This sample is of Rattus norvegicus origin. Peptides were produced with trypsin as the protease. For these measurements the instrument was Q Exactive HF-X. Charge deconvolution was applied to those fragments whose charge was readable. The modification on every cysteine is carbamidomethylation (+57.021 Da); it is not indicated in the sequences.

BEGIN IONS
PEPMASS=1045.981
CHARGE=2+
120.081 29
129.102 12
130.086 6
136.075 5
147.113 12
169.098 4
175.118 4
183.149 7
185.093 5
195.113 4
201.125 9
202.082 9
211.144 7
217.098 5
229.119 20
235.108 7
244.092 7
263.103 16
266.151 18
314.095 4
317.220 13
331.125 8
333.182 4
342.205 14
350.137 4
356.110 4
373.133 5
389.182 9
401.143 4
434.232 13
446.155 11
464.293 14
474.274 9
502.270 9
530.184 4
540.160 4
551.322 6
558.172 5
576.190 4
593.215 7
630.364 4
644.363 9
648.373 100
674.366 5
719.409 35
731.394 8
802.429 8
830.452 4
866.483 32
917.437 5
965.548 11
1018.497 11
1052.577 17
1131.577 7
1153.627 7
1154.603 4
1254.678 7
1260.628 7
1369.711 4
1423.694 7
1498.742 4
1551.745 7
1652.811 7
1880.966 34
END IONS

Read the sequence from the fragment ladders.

At charge 2+, a precursor m/z of 1045.981 gives a neutral mass of 2089.947 Da.

y-ion series, C-terminus onward, starting at 19.018 (water plus a proton):
y1 147.113: +128.095 = K
y3 317.220: +170.107 = a gap consistent with A + V, or G + L/I
y4 464.293: +147.073 = F
y5 551.322: +87.029 = S
y6 648.373: +97.051 = P
y7 719.409: +71.036 = A
y8 866.483: +147.074 = F
y9 965.548: +99.065 = V
y10 1052.577: +87.029 = S
y11 1153.627: +101.050 = T
y12 1254.678: +101.051 = T
y13 1369.711: +115.033 = D
y14 1498.742: +129.031 = E
The whole peptide (MH+) lies 592.21 above the last y ion, matching a gap of unknown composition

From the N-terminus, the b series, with one proton (1.007) as its origin:
b2 263.103: +262.096 = a gap consistent with D + F, or M + M
b3 350.137: +87.034 = S
b5 593.215: +243.078 = a gap consistent with D + Q, or E + N

Reading, N- to C-terminus: [gap 262.096]S[gap 243.078]EDTTSVFAPSF[gap 170.107]K (unresolved stretches are given as masses).

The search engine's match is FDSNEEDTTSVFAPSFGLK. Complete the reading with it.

Gap 262.096 -> FD (262.095)
Gap 243.078 -> NE (243.086)
Gap 170.107 -> GL (170.106)
Its calculated mass is 2089.948 Da, and the precursor gives 2089.947.

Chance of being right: 99%
Annotated peaks:
| m/z | ion |
|---|---|
| 120.081 | F immonium |
| 129.102 | y1-H2O |
| 130.086 | y1-NH3 |
| 147.113 | y1 |
| 169.098 | internal-AP |
| 185.093 | internal-PS |
| 202.082 | internal-SN |
| 235.108 | a2 |
| 244.092 | internal-NE |
| 263.103 | b2 |
| 317.220 | y3 |
| 331.125 | internal-SNE |
| 350.137 | b3 |
| 389.182 | internal-PSFG |
| 446.155 | internal-DSNE |
| 464.293 | y4 |
| 474.274 | y9-H2O^2 |
| 502.270 | internal-PSFGL |
| 551.322 | y5 |
| 576.190 | b5-NH3 |
| 593.215 | b5 |
| 630.364 | y6-H2O |
| 648.373 | y6 |
| 719.409 | y7 |
| 866.483 | y8 |
| 965.548 | y9 |
| 1052.577 | y10 |
| 1153.627 | y11 |
| 1254.678 | y12 |
| 1369.711 | y13 |
| 1498.742 | y14 |